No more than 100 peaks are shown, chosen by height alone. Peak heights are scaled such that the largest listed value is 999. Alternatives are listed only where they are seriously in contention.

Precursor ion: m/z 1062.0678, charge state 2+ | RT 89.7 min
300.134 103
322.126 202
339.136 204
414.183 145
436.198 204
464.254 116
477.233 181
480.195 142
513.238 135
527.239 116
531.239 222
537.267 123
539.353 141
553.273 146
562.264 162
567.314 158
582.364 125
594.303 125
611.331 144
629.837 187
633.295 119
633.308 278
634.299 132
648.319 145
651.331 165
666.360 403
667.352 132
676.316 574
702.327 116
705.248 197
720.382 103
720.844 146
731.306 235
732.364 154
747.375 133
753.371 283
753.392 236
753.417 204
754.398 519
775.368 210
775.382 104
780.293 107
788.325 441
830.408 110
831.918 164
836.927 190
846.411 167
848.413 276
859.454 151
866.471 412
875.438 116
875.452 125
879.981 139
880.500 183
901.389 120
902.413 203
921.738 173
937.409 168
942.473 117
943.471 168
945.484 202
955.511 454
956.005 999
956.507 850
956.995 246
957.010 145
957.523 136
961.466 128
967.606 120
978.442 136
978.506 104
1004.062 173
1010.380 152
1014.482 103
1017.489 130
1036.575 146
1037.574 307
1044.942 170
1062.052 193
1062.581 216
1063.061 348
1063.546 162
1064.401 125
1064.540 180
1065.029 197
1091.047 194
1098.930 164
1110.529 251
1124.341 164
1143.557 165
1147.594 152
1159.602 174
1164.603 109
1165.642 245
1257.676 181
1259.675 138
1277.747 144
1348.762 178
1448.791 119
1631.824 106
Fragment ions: 477.23 [b4], 553.27 [y4], 775.37 [b7], 880.50 [y15++], 1348.76 [y11]
Candidates, best first: {"SFEISPNRVQISLVQYSR": "90%"}
Mods: none | Elemental formula: C94H151N27O29 | Calculated monoisotopic mass: 2122.1171 Da | Share of listed intensity explained: 5% | Cleavages seen: 4 of 17 | Taxon: Homo sapiens | Measured neutral mass: 2122.121 Da

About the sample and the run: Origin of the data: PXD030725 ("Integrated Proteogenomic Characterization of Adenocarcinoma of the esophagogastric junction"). Organism of origin: Homo sapiens. Proteins were proteolysed with trypsin. MS used: autoflex.